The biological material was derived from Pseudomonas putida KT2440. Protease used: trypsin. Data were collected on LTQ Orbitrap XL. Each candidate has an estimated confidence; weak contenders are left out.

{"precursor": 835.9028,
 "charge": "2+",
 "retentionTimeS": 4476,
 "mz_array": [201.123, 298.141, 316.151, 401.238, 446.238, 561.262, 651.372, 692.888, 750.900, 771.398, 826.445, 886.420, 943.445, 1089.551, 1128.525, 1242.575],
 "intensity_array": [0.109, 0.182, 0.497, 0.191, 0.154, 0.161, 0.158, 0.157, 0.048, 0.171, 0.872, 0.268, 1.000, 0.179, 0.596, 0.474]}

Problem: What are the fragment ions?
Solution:
943.445  y9
1128.525  y11
316.151  b3
1242.575  y12
886.420  y8
298.141  b3-H2O
561.262  y5
446.238  y4
201.123  b2

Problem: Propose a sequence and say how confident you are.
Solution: VTDINGQGPEVDEAAR
Match probability: 99%
Could also be: n/a